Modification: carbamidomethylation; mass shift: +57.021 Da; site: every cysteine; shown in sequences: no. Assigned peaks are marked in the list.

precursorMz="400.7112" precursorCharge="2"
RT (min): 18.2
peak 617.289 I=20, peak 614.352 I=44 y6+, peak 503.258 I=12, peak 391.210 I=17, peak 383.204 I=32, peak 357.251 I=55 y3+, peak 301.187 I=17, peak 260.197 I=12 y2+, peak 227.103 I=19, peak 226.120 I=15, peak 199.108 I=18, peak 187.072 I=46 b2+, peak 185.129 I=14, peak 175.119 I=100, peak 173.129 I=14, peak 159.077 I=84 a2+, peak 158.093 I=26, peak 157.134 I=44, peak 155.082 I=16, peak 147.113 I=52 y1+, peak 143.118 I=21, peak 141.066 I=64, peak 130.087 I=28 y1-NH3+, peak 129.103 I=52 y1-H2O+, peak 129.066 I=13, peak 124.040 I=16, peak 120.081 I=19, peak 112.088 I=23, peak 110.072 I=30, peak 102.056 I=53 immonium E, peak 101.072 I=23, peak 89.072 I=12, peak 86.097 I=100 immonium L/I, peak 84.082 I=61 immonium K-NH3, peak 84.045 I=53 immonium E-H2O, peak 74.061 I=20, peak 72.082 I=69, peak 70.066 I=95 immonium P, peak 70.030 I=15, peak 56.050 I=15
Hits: {"GEGAEPLK": "98%"}
PTMs: none
Calculated mass: 799.4076 Da
Precursor mass error: +0.3 ppm
Matched intensity: 51%
Bond coverage: 4 of 7
Species: Homo sapiens
Precursor neutral mass: 799.408 Da
Residues the ladder does not order: G1-E2, G3-E5

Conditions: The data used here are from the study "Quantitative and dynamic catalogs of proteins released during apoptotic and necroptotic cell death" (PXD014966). Material from Homo sapiens was analysed. Sample conditions: time: 7 h; method: label-free. Cleavage enzyme: trypsin. Fragmentation technique: HCD.